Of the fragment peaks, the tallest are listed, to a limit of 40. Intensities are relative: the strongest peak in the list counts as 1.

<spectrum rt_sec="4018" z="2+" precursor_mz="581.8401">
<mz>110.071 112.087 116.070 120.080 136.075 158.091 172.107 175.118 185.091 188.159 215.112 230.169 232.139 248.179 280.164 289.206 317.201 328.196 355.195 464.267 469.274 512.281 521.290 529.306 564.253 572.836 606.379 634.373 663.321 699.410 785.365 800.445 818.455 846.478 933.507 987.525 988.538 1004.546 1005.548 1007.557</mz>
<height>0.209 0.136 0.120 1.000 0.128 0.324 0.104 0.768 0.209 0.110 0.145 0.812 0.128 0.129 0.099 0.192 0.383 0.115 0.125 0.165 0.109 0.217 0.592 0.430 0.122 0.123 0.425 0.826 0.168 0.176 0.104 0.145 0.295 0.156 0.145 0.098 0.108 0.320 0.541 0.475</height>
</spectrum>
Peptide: (+229.16)-SFGLPSIGR, confident
PTMs: a TMT 6/10/11-plex tag on the N-terminus; Molecular formula: C50[13C]4H88N13[15N]O14; Calculated mass: 1161.6709 Da; Error: -4.5 ppm; Bonds covered: 7 of 8; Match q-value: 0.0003; Source protein: Propionyl-CoA carboxylase alpha chain, mitochondrial (Pcca, Q91ZA3); Residues: 404-412; Protein's organism: Mus musculus; Observed mass: 1161.666 Da; Order not shown by the fragments: P5-S6
Assigned peaks: 112.087 -> Imm-R-NH3, 120.080 -> Imm-F, 158.091 -> y1-NH3, 175.118 -> y1, 185.091 -> int PS, 215.112 -> y2-NH3, 230.169 -> cleaved tag, 232.139 -> y2, 289.206 -> a1, 317.201 -> b1, 328.196 -> y3-NH3, 355.195 -> int GLPS, 464.267 -> b2, 512.281 -> y5-NH3, 521.290 -> b3, 529.306 -> y5, 572.836 -> prec-H2O²⁺, 606.379 -> a4, 634.373 -> b4, 699.410 -> y7, 800.445 -> b6-H2O, 818.455 -> b6, 846.478 -> y8

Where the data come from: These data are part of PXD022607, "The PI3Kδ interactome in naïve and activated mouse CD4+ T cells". Derived from Mus musculus. Conditions of this sample: material: CD4+ T cell blasts; extract: streptavidin affinity purification; mixed: p110δ-AviTag vs control pull-down, unstimulated vs TCR-stimulated. Proteins were subjected to digestion with trypsin. Setup: Q Exactive Plus, HCD.